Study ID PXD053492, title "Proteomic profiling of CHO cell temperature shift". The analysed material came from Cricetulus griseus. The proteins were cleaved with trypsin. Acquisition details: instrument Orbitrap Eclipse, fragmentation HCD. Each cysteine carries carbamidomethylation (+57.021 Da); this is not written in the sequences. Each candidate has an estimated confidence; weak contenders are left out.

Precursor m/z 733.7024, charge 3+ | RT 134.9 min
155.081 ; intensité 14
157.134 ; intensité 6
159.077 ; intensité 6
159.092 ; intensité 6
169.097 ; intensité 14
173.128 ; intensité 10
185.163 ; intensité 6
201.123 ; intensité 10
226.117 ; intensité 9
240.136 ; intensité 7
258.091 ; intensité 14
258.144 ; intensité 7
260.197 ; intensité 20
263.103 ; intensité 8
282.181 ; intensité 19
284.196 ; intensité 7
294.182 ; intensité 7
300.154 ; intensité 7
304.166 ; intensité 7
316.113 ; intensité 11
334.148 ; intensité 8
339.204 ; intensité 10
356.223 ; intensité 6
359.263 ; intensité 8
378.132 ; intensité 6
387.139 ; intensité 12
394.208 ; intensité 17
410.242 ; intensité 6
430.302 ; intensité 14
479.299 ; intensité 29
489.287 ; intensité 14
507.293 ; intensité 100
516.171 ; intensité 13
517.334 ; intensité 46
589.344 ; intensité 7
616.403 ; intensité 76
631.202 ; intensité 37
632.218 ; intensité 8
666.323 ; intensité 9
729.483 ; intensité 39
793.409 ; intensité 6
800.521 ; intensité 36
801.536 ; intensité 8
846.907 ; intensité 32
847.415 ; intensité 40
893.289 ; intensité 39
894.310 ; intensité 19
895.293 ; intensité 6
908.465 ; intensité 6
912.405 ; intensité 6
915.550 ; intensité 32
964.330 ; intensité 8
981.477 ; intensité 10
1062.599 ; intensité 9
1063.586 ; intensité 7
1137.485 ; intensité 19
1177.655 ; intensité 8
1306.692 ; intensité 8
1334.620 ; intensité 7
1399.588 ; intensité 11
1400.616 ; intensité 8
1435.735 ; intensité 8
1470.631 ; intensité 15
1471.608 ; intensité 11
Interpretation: GPAPALPCEEDFDALVSAVIK
ID confidence: 99%
Other candidates: none in contention
Precursor mass error: -3.4 ppm; Bond coverage: 16 of 20; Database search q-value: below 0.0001; Protein: DNA-binding protein SMUBP-2 (Ighmbp2, G3IEZ7); Protein positions: 864-884; Species: Cricetulus griseus; Observed mass: 2198.085 Da; Stretches of unproven order: G1-P2, P4-A5, P7-C8, I20-K21
Fragment ions: 260.197 [y2], 359.263 [y3], 430.302 [y4], 517.334 [y5], 616.403 [y6], 729.483 [y7], 800.521 [y8], 915.550 [y9], 1062.599 [y10], 1177.655 [y11], 1306.692 [y12], 1435.735 [y13], 846.907 [y15^2], 155.081 [b2], 226.117 [b3], 394.208 [b5], 507.293 [b6], 1137.485 [b11], 1399.588 [b13], 1470.631 [b14], 489.287 [b6-H2O], 479.299 [a6], 159.077 [int SA], 169.097 [int PA], 240.136 [int APA], 258.091 [int PC], 258.144 [int VSA], 263.103 [int DF], 282.181 [int PAL], 284.196 [int ALV], 300.154 [int DAL], 378.132 [int DFD], 631.202 [int PCEED], 847.415 [y15^2 isotope]